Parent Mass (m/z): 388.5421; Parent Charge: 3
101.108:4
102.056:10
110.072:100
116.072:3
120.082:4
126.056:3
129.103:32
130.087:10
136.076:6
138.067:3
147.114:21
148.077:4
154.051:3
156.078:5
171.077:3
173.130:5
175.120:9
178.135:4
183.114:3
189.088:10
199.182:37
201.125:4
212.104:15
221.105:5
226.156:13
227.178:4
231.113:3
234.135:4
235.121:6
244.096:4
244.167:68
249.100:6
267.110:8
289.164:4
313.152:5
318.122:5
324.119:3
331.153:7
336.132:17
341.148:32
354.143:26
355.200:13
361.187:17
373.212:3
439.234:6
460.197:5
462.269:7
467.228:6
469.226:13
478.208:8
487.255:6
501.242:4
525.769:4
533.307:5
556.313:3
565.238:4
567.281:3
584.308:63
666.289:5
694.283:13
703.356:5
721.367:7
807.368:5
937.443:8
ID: IISEHPNEPK, 99%
Modified residues: none
Elemental formula: C51H82N14O17
Precursor error: +5.3 ppm
Explained intensity: 80%
Neutral mass: 1162.604 Da
Order not fixed by the main ion series: S3-E4
Assigned peaks:
147.114 y1
244.167 y2
373.212 y3
487.255 y4
584.308 y5
721.367 y6
361.187 y6++
937.443 y8
469.226 y8++
313.152 y8+++
525.769 y9++
227.178 b2
129.103 y1-H2O
130.087 y1-NH3
226.156 y2-H2O
355.200 y3-H2O
567.281 y5-NH3
703.356 y6-H2O
199.182 a2
173.130 int. IS-CO
183.114 int. IS-H2O
201.125 int. IS
212.104 int. PN
235.121 int. HP
244.096 int. NE
249.100 int. EH-H2O
267.110 int. EH
336.132 int. SEH-H2O
341.148 int. PNE
354.143 int. SEH
467.228 int. ISEH
478.208 int. EHPN
101.108 immonium K
102.056 immonium E
110.072 immonium H

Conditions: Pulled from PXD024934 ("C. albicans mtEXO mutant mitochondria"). The origin of the sample is Candida albicans. Recorded for this sample: material: isolated mitochondria; extract: FASP trypsin digest. Digest: trypsin. Measured on LTQ Orbitrap Elite (HCD).